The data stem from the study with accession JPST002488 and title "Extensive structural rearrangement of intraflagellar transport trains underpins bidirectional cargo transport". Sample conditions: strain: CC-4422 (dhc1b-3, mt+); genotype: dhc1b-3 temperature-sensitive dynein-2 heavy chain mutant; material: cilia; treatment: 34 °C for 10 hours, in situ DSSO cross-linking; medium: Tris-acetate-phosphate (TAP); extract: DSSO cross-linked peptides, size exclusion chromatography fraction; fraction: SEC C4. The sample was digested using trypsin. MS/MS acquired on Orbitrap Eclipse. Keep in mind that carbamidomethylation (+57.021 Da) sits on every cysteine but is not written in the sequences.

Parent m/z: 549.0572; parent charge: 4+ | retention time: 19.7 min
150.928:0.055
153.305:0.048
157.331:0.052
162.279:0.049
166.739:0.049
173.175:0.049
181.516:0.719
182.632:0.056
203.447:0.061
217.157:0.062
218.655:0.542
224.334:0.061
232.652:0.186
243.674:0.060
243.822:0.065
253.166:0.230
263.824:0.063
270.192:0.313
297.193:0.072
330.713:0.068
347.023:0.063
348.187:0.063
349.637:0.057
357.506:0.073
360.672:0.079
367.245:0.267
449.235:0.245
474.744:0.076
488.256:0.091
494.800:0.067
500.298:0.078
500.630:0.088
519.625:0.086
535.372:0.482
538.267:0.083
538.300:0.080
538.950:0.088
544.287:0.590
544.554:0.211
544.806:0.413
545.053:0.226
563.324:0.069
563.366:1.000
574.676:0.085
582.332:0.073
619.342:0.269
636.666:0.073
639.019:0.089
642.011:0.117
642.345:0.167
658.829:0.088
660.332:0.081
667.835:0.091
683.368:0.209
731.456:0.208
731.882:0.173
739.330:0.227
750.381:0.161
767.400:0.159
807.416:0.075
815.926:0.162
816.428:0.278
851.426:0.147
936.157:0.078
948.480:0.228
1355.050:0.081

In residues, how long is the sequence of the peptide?
Its length is 20 residues.

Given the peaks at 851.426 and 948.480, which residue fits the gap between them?
They sit 97.054 apart, and that matches proline (P) (residue mass 97.053).

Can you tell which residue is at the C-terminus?
Lysine [K].

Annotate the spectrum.
348.187 (y(3)), 449.235 (y(4)), 619.342 (y(6)), 750.381 (y(7)), 851.426 (y(8)), 948.480 (y(9)), 474.744 (y(9)^2), 667.835 (y(12)^2), 731.882 (y(13)^2), 488.256 (y(13)^3), 767.400 (y(14)^2), 815.926 (y(15)^2), 544.287 (y(15)^3), 642.011 (y(18)^3), 270.192 (b(2)), 367.245 (b(3)), 232.652 (b(4)^2), 563.366 (b(5)), 330.713 (b(6)^2), 731.456 (b(7)), 494.800 (b(9)^2), 582.332 (b(16)^3), 658.829 (y(12)-H2O^2), 807.416 (y(15)-NH3^2), 253.166 (b(2)-NH3), 535.372 (a(5)), 544.554 (precursor-H2O^4), 297.193 (int(PAK)), 683.368 (int(PAKEEK)), 544.806 (precursor-H2O^4 13C), 545.053 (precursor-H2O^4 13C2), 642.345 (y(18)^3 13C), 816.428 (y(15)^2 13C)

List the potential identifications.
IRPPVPAKEEKPTMGLTSNK (confidence 99%)

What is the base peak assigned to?
The annotation at m/z 563.366 is b(5), which stands for the first 5 residues (IRPPV), charge 1+.

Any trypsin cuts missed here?
1, after K8.